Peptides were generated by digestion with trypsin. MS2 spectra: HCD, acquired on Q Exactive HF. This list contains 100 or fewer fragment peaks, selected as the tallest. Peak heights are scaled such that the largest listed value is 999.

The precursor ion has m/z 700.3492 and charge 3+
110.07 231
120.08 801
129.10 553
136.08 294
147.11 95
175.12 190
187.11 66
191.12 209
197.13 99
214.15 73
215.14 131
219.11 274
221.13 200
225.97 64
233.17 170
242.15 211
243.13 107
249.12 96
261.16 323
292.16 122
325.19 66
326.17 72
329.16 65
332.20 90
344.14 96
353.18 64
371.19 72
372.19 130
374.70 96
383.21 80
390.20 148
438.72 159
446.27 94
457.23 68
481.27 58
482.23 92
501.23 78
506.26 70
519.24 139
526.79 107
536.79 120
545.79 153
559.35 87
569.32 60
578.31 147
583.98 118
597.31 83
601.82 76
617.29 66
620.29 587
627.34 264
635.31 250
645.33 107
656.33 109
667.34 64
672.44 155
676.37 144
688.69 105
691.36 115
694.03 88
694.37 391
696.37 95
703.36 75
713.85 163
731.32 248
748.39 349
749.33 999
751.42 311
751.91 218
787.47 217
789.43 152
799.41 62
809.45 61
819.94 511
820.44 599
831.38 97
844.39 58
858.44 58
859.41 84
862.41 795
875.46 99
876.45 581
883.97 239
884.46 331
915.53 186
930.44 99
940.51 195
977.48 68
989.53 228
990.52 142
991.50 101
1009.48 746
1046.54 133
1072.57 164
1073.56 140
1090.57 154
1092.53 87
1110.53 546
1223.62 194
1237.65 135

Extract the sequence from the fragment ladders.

Since the precursor at m/z 700.3492 has charge 3+, its neutral mass is 2098.026 Da.

y ions, from the C-terminus, starting at water plus a proton (19.018):
y1 147.11: +128.09 = K
y2 261.16: +114.05 = N
y3 390.20: +129.04 = E
y4 519.24: +129.04 = E
y5 620.29: +101.05 = T
y6 749.33: +129.04 = E
y7 862.41: +113.08 = L/I
y8 1009.48: +147.07 = F
y9 1110.53: +101.05 = T
y10 1223.62: +113.09 = L/I
Intact peptide (MH+) less the final y ion: 875.41 = unidentified residues

b ladder (N-terminus first), start = proton (1.007):
b2 292.16: +291.15 = possibly K + Y
b4 506.26: +214.10 = possibly D + V
b5 635.31: +129.05 = E
b6 748.39: +113.08 = L/I
b7 876.45: +128.06 = Q
b8 989.53: +113.08 = L/I
b9 1090.57: +101.04 = T
b10 1237.65: +147.08 = F

That gives <291.15><214.10>ELQLTFLETEENK; these steps do not settle the rest. Read L as L or I.

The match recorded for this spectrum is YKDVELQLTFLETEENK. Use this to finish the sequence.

291.15 = YK (calculated 291.158)
214.10 = DV (calculated 214.095)
Peptide mass: 2098.047 Da (calculated).

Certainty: 0.90
Explained peaks:
mz,ion
749.33,y6
120.08,imm(F)
862.41,y7
1009.48,y8
620.29,y5
876.45,b7
129.10,y1-H2O
1110.53,y9
748.39,b6
261.16,y2
136.08,imm(Y)
635.31,b5
731.32,y6-H2O
989.53,b8
242.15,int. LQ
221.13,int. TF-CO
1223.62,y10
1072.57,b9-H2O
438.72,b7(2+)
1090.57,b9
545.79,b9(2+)
390.20,y3
1073.56,b9-NH3
519.24,y4
1237.65,b10
215.14,int. LT
372.19,y3-H2O
292.16,b2
536.79,b9-H2O(2+)
243.13,int. EL
197.13,int. LT-H2O
374.70,b6(2+)
344.14,int. DVE
249.12,int. TF
147.11,y1
1092.53,y9-H2O
859.41,b7-NH3
501.23,y4-H2O
214.15,int. LQ-CO
371.19,int. ELQ
506.26,b4
457.23,int. DVEL
617.29,b5-H2O
667.34,y11-H2O(2+)
353.18,int. ELQ-H2O
844.39,y7-H2O
858.44,b7-H2O